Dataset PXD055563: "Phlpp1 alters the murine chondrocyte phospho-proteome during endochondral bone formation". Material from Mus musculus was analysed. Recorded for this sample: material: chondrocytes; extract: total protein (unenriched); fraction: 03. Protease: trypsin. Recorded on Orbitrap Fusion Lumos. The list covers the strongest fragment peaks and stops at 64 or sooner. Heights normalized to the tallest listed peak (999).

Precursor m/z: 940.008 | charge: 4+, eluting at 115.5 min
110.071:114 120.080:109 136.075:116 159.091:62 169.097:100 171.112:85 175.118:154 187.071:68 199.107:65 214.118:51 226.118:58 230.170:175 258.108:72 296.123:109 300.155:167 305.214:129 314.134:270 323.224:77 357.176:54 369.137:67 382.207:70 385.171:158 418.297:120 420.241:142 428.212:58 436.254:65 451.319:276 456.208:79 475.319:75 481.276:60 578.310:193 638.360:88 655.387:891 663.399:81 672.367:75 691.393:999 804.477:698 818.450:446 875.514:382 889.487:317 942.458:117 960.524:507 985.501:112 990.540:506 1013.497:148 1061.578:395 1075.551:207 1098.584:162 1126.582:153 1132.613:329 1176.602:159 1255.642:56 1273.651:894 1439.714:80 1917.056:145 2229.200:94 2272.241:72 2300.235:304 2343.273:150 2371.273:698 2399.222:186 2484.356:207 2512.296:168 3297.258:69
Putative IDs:
1. (tmtpro)-DTGLLADAALLSDTVRPTNAALPTDAAYPAVNVR (confidence 0.99)
Molecular formula: C158[13C]7H271N43[15N]2O54
Explained intensity: 83%
Source protein: Tumor necrosis factor ligand superfamily member 9 (Tnfsf9, P41274)
Residues: 31-64
Taxon: Mus musculus
Observed mass: 3756.003 Da
Identified fragments:
175.118	y1
655.387	y6
818.450	y7
889.487	y8
960.524	y9
1075.551	y10
1176.602	y11
1273.651	y12
2399.222	y23
2512.296	y24
420.241	b1
578.310	b3
691.393	b4
804.477	b5
875.514	b6
990.540	b7
1061.578	b8
1132.613	b9
1917.056	b16
2229.200	b19
2300.235	b20
2371.273	b21
2484.356	b22
638.360	y6-17
1255.642	y12-18
663.399	a4
2272.241	a20
2343.273	a21
169.097	int. PA
171.112	int. GL
187.071	int. AD
199.107	int. PT
214.118	int. VN
258.108	int. ADA
296.123	int. PTD-18
300.155	int. LAD
314.134	int. PTD
382.207	int. PAVN
385.171	int. PTDA
456.208	int. PTDAA
481.276	int. PAVNV
136.075	imm(Y)
305.214	whole tag